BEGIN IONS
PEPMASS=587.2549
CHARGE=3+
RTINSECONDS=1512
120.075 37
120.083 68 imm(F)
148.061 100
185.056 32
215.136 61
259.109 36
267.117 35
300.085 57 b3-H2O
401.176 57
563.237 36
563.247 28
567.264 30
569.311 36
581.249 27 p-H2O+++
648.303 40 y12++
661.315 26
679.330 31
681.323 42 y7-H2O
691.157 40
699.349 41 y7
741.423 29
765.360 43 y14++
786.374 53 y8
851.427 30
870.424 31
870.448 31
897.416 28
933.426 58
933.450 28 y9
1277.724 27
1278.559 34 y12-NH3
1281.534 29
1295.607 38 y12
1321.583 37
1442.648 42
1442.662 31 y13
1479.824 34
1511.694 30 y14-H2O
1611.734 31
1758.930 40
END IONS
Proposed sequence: DDSFNTFFSETGAGKH, probability 90%
Chemical formula: C77H106N20O28
Calculated mass: 1758.7485 Da
Error: -3.2 ppm

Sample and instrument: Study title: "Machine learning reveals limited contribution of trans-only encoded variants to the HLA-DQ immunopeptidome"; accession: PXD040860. The sample material stems from Homo sapiens. Sample conditions: run type: fraction series; strain: IHW09052; material: HLA-homozygous B lymphoblastoid cells; medium: RPMI with 15% fetal bovine serum and sodium pyruvate; extract: HLA-DQ-bound peptides (SPVL3 antibody affinity eluate); fraction: RP-HPLC fraction 22. Prep note: protease digestion skipped. The measurements were made on TripleTOF 5600.